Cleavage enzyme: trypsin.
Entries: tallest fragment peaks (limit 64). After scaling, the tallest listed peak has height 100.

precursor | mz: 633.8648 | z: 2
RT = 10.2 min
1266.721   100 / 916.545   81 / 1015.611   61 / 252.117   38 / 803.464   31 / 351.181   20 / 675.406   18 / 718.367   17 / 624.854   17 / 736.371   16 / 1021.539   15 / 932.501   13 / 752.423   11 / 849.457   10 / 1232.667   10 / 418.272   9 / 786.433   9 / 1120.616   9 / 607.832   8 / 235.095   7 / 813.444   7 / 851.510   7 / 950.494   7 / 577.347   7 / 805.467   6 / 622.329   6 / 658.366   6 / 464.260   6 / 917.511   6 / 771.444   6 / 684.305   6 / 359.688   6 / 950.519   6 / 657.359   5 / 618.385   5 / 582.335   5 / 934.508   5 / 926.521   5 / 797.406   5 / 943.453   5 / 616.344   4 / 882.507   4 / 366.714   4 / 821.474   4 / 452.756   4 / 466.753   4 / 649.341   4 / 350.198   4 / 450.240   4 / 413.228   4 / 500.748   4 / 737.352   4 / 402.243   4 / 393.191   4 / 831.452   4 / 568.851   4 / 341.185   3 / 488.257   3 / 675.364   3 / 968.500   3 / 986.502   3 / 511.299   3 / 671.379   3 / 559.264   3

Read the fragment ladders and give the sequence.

The neutral mass is 1265.715 Da for the 2+ precursor at m/z 633.8648.

Series: y; read from: C-terminus; start: water plus a proton (19.018):
y? 418.272: +399.254 = an unassigned stretch
y? 618.385: +200.113 = a gap that fits L/I + S, or T + V (order open)
y? 675.406: +57.021 = G
y? 803.464: +128.058 = Q
y? 916.545: +113.081 = L/I
y? 1015.611: +99.066 = V
How far from the last y ion to MH+? 251.11 = a gap that fits H + N (order open)

Series: b; read from: N-terminus; start: a proton (1.007):
b? 351.181: +350.174 = an unassigned stretch
b? 464.260: +113.079 = L/I
b? 649.341: +185.081 = a gap that fits A + N, or G + Q (order open)
b? 736.371: +87.030 = S
b? 849.457: +113.086 = L/I
b? 950.494: +101.037 = T
b? 1021.539: +71.045 = A
b? 1120.616: +99.077 = V
MH+ - H2O - last b ion: 128.10 = K

Sequence with mass gaps: <gap 251.11>VLQGSLTAVK. Leu and Ile weigh the same, so both are written L.

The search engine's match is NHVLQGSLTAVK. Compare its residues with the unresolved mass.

NH weighs 251.102, for the gap of 251.11.
Total: 1265.709 Da calculated, 1265.715 Da from the precursor.

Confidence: 99%
Fragment ions: 351.181 is b3, 359.688 is b7-H2O^2, 418.272 is y4, 464.260 is b4, 466.753 is b9-H2O^2, 618.385 is y6, 624.854 is parent-H2O^2, 649.341 is b6, 658.366 is y7-NH3, 675.406 is y7, 718.367 is b7-H2O, 736.371 is b7, 786.433 is y8-NH3, 803.464 is y8, 831.452 is b8-H2O, 849.457 is b8, 916.545 is y9, 932.501 is b9-H2O, 950.494 is b9, 1015.611 is y10, 1021.539 is b10, 1120.616 is b11, 1266.721 is parent